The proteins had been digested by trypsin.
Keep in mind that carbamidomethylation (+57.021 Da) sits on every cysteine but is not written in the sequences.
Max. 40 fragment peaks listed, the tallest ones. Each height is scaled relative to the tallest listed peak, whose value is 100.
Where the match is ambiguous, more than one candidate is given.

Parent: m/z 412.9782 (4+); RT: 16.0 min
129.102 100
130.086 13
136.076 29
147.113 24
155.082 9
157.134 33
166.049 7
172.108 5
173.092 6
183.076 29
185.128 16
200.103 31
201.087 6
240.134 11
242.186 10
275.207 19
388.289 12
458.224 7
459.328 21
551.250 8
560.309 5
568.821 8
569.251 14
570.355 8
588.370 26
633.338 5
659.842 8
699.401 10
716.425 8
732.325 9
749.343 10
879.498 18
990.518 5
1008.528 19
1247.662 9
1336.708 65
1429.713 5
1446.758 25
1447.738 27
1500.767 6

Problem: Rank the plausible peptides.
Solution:
1) LAQAEKEYQEALKK: high

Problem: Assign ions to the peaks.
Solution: 147.113: y1 | 275.207: y2 | 388.289: y3 | 459.328: y4 | 588.370: y5 | 716.425: y6 | 879.498: y7 | 1008.528: y8 | 568.821: y9^2+ | 633.338: y10^2+ | 1336.708: y11 | 185.128: b2 | 129.102: y1-H2O | 130.086: y1-NH3 | 570.355: y5-H2O | 699.401: y6-NH3 | 990.518: y8-H2O | 560.309: y9-NH3^2+ | 1247.662: y10-H2O | 659.842: y11-H2O^2+ | 1446.758: y12-H2O | 1447.738: y12-NH3 | 458.224: b8-H2O^2+ | 157.134: a2 | 172.108: int AQ-CO | 173.092: int AE-CO | 183.076: int AE-H2O | 200.103: int AQ | 201.087: int AE | 242.186: int LK | 136.076: imm. Y